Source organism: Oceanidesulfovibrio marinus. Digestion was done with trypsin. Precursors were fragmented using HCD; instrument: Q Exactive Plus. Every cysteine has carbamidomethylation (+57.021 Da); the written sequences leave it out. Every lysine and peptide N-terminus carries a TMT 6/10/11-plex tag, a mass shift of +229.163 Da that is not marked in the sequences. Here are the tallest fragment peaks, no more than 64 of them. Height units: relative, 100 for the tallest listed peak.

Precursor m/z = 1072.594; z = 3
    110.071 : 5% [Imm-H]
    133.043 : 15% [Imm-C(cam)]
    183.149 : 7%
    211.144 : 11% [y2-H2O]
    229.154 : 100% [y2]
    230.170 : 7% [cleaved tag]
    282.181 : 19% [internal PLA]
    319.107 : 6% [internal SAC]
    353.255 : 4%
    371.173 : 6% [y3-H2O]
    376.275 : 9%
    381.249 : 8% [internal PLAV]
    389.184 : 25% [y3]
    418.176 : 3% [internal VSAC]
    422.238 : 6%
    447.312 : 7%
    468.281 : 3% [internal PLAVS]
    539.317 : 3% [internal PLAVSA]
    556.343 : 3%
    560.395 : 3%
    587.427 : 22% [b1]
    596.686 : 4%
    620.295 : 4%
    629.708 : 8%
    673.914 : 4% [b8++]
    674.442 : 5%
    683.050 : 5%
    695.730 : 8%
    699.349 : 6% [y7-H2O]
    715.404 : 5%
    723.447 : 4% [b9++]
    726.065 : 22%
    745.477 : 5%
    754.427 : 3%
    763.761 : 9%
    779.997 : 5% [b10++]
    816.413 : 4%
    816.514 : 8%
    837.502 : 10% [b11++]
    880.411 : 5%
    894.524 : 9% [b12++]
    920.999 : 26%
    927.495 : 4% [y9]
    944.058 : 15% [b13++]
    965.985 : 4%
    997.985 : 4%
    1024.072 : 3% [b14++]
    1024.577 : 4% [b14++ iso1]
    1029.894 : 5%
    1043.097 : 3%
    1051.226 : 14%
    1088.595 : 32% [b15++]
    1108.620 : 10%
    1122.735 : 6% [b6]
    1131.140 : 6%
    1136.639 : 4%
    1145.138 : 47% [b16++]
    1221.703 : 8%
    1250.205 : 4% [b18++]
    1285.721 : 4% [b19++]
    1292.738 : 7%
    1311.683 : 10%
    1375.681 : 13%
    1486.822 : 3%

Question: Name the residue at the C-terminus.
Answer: It is leucine or isoleucine (L/I).

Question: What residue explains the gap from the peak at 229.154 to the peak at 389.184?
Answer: Taking the difference yields 160.030, in agreement with cysteine (C) with carbamidomethylation, residue mass 160.031.

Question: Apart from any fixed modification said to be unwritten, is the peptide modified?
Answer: No, none to report.

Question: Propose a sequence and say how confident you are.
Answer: KPPIIDHSVLDNVCEIPLAVSACPL (prob. 0.99)

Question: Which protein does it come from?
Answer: Dissimilatory-type sulfite reductase subunit beta (dsrB, A0A6P1ZKV4), residues 209 to 233.

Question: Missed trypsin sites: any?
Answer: It has none.

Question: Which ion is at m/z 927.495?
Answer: The ion observed at m/z 927.495 is y9. It represents the last 9 residues (PLAVSACPL), charge 1+.